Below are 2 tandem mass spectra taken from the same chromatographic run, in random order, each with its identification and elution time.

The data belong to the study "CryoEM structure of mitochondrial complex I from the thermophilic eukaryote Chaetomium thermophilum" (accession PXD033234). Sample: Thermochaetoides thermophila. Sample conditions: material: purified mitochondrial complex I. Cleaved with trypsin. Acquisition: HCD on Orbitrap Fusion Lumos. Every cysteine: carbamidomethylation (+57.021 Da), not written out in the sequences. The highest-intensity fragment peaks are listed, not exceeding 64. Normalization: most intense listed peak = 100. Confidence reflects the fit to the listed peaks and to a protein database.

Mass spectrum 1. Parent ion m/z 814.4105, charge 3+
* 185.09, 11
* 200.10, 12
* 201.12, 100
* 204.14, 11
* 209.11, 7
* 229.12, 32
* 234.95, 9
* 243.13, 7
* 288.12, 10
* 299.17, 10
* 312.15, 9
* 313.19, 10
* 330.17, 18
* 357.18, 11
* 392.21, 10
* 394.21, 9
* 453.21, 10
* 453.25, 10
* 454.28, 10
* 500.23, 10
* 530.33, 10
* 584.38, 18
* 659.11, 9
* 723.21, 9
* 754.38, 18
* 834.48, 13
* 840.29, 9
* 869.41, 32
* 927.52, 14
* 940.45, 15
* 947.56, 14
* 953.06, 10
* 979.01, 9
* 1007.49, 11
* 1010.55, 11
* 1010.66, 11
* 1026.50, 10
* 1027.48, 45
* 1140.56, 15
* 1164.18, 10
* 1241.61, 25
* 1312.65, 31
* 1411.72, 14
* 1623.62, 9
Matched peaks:
  204.14 y2
  454.28 y4
  754.38 y7
  869.41 y8
  940.45 y9
  1027.48 y10
  1140.56 y11
  1241.61 y12
  1312.65 y13
  1411.72 y14
  229.12 b2
  330.17 b3
  312.15 b3-H2O
  500.23 b5-H2O
  201.12 a2
  200.10 int(AQ)
  243.13 int(EI)
  288.12 int(SAE)
  299.17 int(AQV)
  313.19 int(IAQ)
Match: DITTSAEIAQVATISAN(deam)GDQHIGK
Probability: 99%
Eluted at 40.2 min

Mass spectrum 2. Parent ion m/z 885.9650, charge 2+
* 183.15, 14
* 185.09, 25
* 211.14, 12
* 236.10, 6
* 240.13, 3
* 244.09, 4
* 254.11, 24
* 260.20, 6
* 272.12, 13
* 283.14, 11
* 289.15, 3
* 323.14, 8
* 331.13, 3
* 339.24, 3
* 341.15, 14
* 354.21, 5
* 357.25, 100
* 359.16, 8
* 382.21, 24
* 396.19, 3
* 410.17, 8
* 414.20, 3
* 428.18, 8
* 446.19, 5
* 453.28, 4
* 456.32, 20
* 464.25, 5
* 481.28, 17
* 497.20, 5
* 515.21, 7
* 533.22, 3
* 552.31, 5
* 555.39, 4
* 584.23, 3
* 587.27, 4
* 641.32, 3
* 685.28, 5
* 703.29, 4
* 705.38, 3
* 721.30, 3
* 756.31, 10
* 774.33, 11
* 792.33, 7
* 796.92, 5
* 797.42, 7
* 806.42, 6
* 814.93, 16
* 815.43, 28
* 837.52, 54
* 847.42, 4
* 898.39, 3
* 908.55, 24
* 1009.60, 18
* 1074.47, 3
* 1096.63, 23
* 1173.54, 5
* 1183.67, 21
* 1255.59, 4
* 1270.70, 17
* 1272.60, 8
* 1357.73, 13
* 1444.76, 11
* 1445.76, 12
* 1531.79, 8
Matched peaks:
  260.20 y2
  357.25 y3
  456.32 y4
  555.39 y5
  837.52 y8
  908.55 y9
  1009.60 y10
  1096.63 y11
  1183.67 y12
  1270.70 y13
  1357.73 y14
  1444.76 y15
  1531.79 y16
  814.93 y17^2+
  240.13 b3
  414.20 b5
  339.24 y3-H2O
  396.19 b5-H2O
  183.15 int(PI-CO)
  185.09 int(PS)
  211.14 int(PI)
  254.11 int(PSS-H2O)
  272.12 int(PSS)
  283.14 int(PAN)
  359.16 int(PSSS)
  382.21 int(PANV)
  446.19 int(PSSSS)
  481.28 int(PANVV)
  533.22 int(PSSSSS)
  815.43 y17^2+ 13C
  1445.76 y15 13C
Match: AAPSSSSSSTAPANVVPIK
Probability: 99%
Eluted at 32.8 min